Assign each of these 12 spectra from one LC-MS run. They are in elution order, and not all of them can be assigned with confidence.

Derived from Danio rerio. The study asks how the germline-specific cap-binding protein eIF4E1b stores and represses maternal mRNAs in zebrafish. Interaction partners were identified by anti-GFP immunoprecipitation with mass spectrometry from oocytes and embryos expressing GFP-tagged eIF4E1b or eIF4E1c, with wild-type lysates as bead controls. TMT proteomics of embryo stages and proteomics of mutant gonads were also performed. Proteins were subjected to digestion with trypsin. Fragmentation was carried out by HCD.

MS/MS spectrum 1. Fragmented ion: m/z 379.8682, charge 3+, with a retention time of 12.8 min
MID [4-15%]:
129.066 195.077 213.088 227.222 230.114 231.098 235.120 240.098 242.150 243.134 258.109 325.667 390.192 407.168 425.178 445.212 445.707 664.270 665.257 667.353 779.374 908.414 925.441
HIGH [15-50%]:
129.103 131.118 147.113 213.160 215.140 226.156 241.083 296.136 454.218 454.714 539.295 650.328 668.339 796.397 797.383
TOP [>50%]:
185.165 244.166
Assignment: VLQEQ(deam)GTHPK
Estimated probability: 0.95
Calculated mass: 1136.5826 Da | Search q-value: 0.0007 | Protein's organism: Danio rerio | Measured neutral mass: 1136.583 Da
Marked peaks: y1-18 129.10 | y1 147.11 | a2 185.17 | b2 213.16 | y2-18 226.16 | internal-QE-28 230.11 | internal-HP 235.12 | internal-QE-18 240.10 | internal-LQ 242.15 | y2 244.17 | internal-QE 258.11 | internal-GTH 296.14 | y6-18^2+ 325.67 | y7-18^2+ 390.19 | internal-Q(deam)GTH 425.18 | y8-18^2+ 454.22 | y8-17^2+ 454.71 | y5 539.30 | y6-18 650.33 | y6 668.34 | y7-18 779.37 | y7 797.38 | y8-17 908.41 | y8 925.44

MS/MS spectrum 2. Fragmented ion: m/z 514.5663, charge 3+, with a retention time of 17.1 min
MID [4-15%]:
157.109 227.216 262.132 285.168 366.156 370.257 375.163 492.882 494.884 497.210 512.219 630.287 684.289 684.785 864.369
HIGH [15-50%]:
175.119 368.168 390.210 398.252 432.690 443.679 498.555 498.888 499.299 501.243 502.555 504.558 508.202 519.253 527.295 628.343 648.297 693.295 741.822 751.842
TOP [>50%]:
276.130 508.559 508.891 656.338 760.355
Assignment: RQLEESEEESQR and a sodium ion in place of a proton (+21.982 Da), position not fixed by the fragments
Estimated probability: 0.90
Protein's organism: Danio rerio | Measured neutral mass: 1540.677 Da
Marked peaks: y1-18 157.11 | y1 175.12 | b2 285.17 | a3 370.26 | y3 390.21 | b3 398.25 | y7^2+ 432.69 | y8^2+ 497.21 | y4-18 501.24 | prec-18^3+ 508.56 | prec-17^3+ 508.89 | b8^2+ 512.22 | y4 519.25 | y5-18 630.29 | y5 648.30 | b11^2+ 684.29 | y11-17^2+ 684.79 | y11^2+ 693.30 | y7 864.37

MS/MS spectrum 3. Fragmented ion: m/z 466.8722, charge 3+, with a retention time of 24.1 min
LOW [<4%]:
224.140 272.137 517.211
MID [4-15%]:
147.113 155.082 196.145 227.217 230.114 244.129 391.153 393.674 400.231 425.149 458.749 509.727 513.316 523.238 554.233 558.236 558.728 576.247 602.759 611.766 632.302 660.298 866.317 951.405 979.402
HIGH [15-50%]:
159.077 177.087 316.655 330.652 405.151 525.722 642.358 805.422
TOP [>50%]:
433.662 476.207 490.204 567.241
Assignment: DRHNHC[+45.9877]GIATAAS
Estimated probability: 0.90
Protein's organism: Danio rerio | Measured neutral mass: 1397.595 Da
Marked peaks: y2-18 159.08 | y2 177.09 | y3-18 230.11 | internal-ATA 244.13 | b2 272.14 | b5^2+ 330.65 | b6^2+ 405.15 | b7-17^2+ 425.15 | b7^2+ 433.66 | b8^2+ 490.20 | b9-17^2+ 517.21 | b4 523.24 | b9^2+ 525.72 | b10-18^2+ 567.24 | b10^2+ 576.25 | b11-18^2+ 602.76 | b11^2+ 611.77 | a5 632.30 | b5 660.30 | b7 866.32 | a8 951.41 | b8 979.40

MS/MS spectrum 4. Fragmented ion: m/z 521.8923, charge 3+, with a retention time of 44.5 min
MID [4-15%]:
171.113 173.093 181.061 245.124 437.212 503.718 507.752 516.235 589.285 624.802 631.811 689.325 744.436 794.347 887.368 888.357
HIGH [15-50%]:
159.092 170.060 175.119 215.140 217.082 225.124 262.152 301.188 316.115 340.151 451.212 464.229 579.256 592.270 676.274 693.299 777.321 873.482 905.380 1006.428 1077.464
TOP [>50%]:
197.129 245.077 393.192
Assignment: ELDEATE(-h2o)TNDAMSR
Estimated probability: 0.85
Other candidates: anything else (prob. 0.15)
Calculated mass: 1562.6519 Da | Protein's organism: Danio rerio | Measured neutral mass: 1562.655 Da
Marked peaks: internal-AT 173.09 | y1 175.12 | a2 215.14 | internal-DE-28 217.08 | b2-18 225.12 | internal-DE 245.08 | y2-17 245.12 | y2 262.15 | internal-DEA 316.12 | b3-18 340.15 | y3 393.19 | y4 464.23 | y9^2+ 503.72 | y5 579.26 | y6-17 676.27 | y6 693.30 | y7-17 777.32 | y7 794.35 | y8-18 887.37 | y8-17 888.36 | y8 905.38 | y9 1006.43 | y10 1077.46

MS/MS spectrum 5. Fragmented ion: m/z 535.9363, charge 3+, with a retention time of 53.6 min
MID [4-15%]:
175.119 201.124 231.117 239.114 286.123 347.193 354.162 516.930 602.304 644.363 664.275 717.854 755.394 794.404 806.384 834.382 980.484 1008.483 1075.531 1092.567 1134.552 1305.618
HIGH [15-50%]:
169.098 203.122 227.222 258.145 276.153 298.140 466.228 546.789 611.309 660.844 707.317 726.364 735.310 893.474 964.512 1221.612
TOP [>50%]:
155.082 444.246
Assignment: unknown
Measured neutral mass: 1604.787 Da

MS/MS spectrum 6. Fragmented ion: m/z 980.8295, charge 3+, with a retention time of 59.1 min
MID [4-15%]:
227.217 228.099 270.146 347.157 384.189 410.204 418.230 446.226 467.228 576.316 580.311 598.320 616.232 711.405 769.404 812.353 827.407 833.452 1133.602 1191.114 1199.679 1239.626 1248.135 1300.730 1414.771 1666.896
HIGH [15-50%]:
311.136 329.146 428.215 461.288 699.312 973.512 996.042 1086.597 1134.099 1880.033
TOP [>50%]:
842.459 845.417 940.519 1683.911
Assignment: ASSTVNN(deam)GNSQPVPTANTIIKPGDDWKK
Estimated probability: 0.85
Other candidates: ASSTVNNGN(deam)SQPVPTANTIIKPGDDWKK (prob. 0.05)
These differ only in where the modification sits.
Calculated mass: 2939.4625 Da | Protein's organism: Danio rerio | Measured neutral mass: 2939.467 Da
Marked peaks for the first candidate: b3-18 228.10 | internal-PTA 270.15 | b4-18 329.15 | b4 347.16 | internal-PTAN 384.19 | a5 418.23 | b5-18 428.22 | b5 446.23 | y3 461.29 | y4 576.32 | internal-PVPTAN 580.31 | internal-PTANTI 598.32 | internal-PGDDWK 699.31 | y7-18 827.41 | y15-18^2+ 833.45 | y15^2+ 842.46 | y7 845.42 | y17^2+ 940.52 | y8 973.51 | y18-17^2+ 996.04 | y9 1086.60 | y21^2+ 1133.60 | y21^2+ M+1 1134.10 | y22^2+ 1191.11 | y10 1199.68 | y23-17^2+ 1239.63 | y23^2+ 1248.14 | y11 1300.73 | y12 1414.77 | y15-17 1666.90 | y15 1683.91 | y17 1880.03

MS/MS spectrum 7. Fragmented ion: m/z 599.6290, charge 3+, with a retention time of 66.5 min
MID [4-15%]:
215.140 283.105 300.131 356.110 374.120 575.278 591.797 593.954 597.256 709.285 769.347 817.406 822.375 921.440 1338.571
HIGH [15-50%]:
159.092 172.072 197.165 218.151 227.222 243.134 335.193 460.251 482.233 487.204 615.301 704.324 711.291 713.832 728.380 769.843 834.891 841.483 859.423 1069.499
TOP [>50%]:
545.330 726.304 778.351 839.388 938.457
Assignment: KIEEDLMVIEDQNAK, carrying a sodium ion in place of a proton (+21.982 Da) at an undetermined site
Estimated probability: 0.90
Protein's organism: Danio rerio | Measured neutral mass: 1795.865 Da
Marked peaks: internal-IE-28 215.14 | y2 218.15 | internal-IE 243.13 | internal-EED-18 356.11 | internal-EED 374.12 | y4 460.25 | internal-IEED 487.20 | y5 575.28 | y10^2+ 591.80 | prec-17^3+ 593.95 | b5 615.30 | y12^2+ 713.83 | y6 726.30 | b6 728.38 | y13-18^2+ 769.35 | y13-17^2+ 769.84 | y13^2+ 778.35 | y14^2+ 834.89 | y7 839.39 | b7 859.42 | y8 938.46 | y9 1069.50

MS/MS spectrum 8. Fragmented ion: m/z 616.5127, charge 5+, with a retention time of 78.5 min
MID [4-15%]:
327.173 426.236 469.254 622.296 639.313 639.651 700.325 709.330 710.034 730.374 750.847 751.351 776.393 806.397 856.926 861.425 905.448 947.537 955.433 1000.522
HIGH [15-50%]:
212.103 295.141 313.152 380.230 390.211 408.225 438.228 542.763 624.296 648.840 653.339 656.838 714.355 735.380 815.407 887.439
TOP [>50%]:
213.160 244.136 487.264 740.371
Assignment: VILNDAAHLPHDYSTTPGGTLFST(-h2o)TPGGTR
Estimated probability: 0.15
Other candidates: VILNDAAHLPHDYSTTPGGTLFSTT(-h2o)PGGTR (prob. 0.15); anything else (prob. 0.70)
These differ only in where the modification sits.
Measured neutral mass: 3077.527 Da
Marked peaks for the first candidate: internal-PGG 212.10 | b2 213.16 | y5^2+ 244.14 | internal-TPGG 313.15 | y7-18^2+ 327.17 | y4 390.21 | internal-PGGTL 426.24 | y5-18 469.25 | y5 487.26 | b12^2+ 648.84 | y7-18 653.34 | y14-18^2+ 656.84 | b13^2+ 730.37 | y8-18 740.37 | b15-18^2+ 815.41 | y9-18 887.44 | y9 905.45 | b9 947.54 | y10-18 1000.52

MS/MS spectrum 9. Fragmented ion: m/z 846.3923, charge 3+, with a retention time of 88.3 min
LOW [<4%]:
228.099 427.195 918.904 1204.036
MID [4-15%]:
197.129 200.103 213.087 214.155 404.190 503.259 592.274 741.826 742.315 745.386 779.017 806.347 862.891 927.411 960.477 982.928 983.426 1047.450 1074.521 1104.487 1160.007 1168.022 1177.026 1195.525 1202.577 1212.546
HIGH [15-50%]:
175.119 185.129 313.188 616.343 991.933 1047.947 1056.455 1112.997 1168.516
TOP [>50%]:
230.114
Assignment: IAQLEEELEEEQNNTELVNDR with a sodium ion in place of a proton (+21.982 Da); the site is not settled
Estimated probability: 0.90
Protein's organism: Danio rerio | Measured neutral mass: 2536.155 Da
Marked peaks: y1 175.12 | b2 185.13 | internal-AQ 200.10 | b3 313.19 | y3 404.19 | y4 503.26 | y5 616.34 | y6 745.39 | y13^2+ 806.35 | y14^2+ 862.89 | y15-17^2+ 918.90 | y15^2+ 927.41 | y8 960.48 | y16-18^2+ 982.93 | y16-17^2+ 983.43 | y16^2+ 991.93 | y17-18^2+ 1047.45 | y17-17^2+ 1047.95 | y17^2+ 1056.46 | y9 1074.52 | y18-17^2+ 1104.49 | y18^2+ 1113.00 | y19-18^2+ 1168.02 | y19-17^2+ 1168.52 | y19^2+ 1177.03 | y10 1202.58 | y20-17^2+ 1204.04 | y20^2+ 1212.55

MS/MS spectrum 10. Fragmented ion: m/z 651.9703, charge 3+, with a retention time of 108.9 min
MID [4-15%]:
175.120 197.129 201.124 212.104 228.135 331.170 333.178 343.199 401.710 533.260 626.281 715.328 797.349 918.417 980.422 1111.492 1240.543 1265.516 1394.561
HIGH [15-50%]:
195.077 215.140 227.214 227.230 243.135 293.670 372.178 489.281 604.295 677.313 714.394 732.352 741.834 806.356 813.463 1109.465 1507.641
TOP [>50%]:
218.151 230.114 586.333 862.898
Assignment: TQLEELEDELQAAEDAK and a sodium ion in place of a proton (+21.982 Da), position not fixed by the fragments
Estimated probability: 0.90
Protein's organism: Danio rerio | Measured neutral mass: 1952.889 Da
Marked peaks: y2-17 201.12 | b2-18 212.10 | internal-LE-28 215.14 | y2 218.15 | b2 230.11 | internal-LE 243.14 | y3 333.18 | b3 343.20 | internal-LEE 372.18 | y5 533.26 | y6 604.30 | y12^2+ 677.31 | y7-17 715.33 | y7 732.35 | y13^2+ 741.83 | y14-18^2+ 797.35 | y14^2+ 806.36 | y15^2+ 862.90 | y16-17^2+ 918.42 | b9 1109.47 | y10 1111.49 | y11 1240.54

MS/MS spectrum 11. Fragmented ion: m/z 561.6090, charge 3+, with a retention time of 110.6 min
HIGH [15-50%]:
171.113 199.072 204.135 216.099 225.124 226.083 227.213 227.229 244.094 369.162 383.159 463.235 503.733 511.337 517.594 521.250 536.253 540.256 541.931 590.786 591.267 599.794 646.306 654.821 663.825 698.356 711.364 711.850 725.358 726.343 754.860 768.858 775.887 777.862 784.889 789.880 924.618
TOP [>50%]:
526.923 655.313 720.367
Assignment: NELQIELQTLMQGK plus a calcium ion in place of two protons (+37.947 Da), site not determined
Estimated probability: 0.40
Other candidates: anything else (prob. 0.60)
Measured neutral mass: 1681.805 Da
Marked peaks: y2 204.14 | a2 216.10 | b2-18 226.08 | b2 244.09 | y4 463.24 | y10-18^2+ 590.79 | y10^2+ 599.79 | y11-18^2+ 654.82 | y11-17^2+ 655.31 | y11^2+ 663.83 | y12-18^2+ 711.36 | y12-17^2+ 711.85 | y12^2+ 720.37 | y13-18^2+ 775.89 | y13^2+ 784.89

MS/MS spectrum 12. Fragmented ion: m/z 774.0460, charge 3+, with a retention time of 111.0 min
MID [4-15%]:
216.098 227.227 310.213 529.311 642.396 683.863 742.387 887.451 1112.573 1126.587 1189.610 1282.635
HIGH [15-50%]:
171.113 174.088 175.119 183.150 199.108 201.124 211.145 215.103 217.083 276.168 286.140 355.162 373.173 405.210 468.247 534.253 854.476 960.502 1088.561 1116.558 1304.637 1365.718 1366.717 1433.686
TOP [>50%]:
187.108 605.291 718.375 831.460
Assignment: DVASLSSQVQ(deam)DTQELLAEETR
Estimated probability: 0.95
Calculated mass: 2319.1078 Da | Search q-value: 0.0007 | Protein's organism: Danio rerio | Measured neutral mass: 2319.116 Da
Marked peaks: internal-VA 171.11 | y1 175.12 | a2 187.11 | internal-SL 201.12 | b2 215.10 | internal-SQ 216.10 | internal-DT 217.08 | y2 276.17 | b3 286.14 | b4-18 355.16 | b4 373.17 | y3 405.21 | b5-18 468.25 | y4 534.25 | y5 605.29 | y6 718.38 | y7 831.46 | b9 887.45 | y8 960.50 | y9 1088.56 | y10 1189.61 | y11 1304.64 | y12 1433.69